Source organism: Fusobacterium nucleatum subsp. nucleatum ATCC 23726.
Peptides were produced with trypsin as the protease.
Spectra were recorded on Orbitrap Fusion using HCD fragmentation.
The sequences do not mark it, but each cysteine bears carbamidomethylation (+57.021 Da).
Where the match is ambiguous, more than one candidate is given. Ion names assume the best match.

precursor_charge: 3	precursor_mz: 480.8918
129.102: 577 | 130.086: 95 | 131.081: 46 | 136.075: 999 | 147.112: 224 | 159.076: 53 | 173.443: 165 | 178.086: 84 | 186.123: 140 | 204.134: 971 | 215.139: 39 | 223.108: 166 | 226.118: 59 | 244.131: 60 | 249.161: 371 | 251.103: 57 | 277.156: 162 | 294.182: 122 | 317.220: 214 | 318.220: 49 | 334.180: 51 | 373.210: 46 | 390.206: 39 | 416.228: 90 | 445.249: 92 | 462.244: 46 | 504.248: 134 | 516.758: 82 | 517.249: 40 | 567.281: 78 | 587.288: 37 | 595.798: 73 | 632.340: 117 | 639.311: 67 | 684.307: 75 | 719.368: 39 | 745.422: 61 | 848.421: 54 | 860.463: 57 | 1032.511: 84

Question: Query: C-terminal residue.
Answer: Lysine, written K.

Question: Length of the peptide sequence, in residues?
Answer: Peptide length = 13 residues.

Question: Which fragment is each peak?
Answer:
147.112: y1 +K
390.206: y3 +NE
504.248: y4 +N
632.340: y5 +K
745.422: y6 +L
373.210: y6++
860.463: y7 +D
1032.511: y9 +GD
516.758: y9++
567.281: y10++ +T
595.798: y11++ +G
639.311: y12++ +S
251.103: b2 +YS
130.086: y1-NH3
587.288: y11-NH3++
517.249: b10-H2O++
223.108: a2
136.075: Imm-Y

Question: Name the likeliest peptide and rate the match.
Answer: YSGTGDDLKNNEK
Confidence: 99%

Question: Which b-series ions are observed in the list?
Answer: b2.